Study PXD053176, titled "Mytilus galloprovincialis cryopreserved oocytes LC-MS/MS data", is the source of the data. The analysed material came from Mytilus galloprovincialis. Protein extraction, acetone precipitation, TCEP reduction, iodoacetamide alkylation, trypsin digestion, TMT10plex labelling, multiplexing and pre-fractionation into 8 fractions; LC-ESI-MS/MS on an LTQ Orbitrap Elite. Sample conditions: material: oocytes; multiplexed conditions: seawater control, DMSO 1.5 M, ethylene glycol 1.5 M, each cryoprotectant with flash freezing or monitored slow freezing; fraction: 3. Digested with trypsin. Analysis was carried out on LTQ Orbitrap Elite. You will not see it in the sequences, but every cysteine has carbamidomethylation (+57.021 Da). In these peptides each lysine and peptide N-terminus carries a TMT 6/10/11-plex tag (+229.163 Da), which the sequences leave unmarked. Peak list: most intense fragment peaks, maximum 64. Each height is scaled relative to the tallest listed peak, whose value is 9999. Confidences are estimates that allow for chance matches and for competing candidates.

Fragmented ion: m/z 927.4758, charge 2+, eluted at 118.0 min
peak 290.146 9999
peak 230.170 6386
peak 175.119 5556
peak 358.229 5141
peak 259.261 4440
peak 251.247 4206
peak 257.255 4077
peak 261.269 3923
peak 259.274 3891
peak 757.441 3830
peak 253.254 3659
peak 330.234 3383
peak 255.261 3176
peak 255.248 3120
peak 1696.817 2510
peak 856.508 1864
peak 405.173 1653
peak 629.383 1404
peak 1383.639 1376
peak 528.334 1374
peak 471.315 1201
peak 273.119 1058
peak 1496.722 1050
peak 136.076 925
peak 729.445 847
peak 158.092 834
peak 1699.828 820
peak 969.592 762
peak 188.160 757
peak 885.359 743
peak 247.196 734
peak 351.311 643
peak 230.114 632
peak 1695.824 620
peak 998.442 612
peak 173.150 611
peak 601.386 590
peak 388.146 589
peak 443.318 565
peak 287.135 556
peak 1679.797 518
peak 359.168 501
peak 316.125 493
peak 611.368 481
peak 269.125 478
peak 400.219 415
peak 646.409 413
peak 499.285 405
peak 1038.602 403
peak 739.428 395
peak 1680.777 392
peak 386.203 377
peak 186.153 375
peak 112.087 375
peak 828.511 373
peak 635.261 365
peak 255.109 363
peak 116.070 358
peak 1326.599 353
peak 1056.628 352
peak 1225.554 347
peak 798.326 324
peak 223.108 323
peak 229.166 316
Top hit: QLGTQVLSYTEN(deam)DR (high, 99%)
Cleavages seen: 12 of 13 | Protein's organism: Mytilus galloprovincialis
Peak identities:
ion	m/z
y1	175.12
y2	290.15
y3	405.17
y5	635.26
y6	798.33
y7	885.36
y8	998.44
y12	1383.64
y13	1496.72
b1	358.23
b2	471.32
b3	528.33
b4	629.38
b5	757.44
b6	856.51
b7	969.59
b8	1056.63
y1-NH3	158.09
y2-NH3	273.12
y3-NH3	388.15
b4-H2O	611.37
b5-H2O	739.43
a1	330.23
a2	443.32
a4	601.39
a5	729.45
a6	828.51
internal-TQ	230.11
internal-GTQ-H2O	269.13
internal-GTQ	287.14
internal-GTQV	386.20
internal-LGTQ	400.22
Imm-R-NH3	112.09
Imm-Y	136.08
whole tag	230.17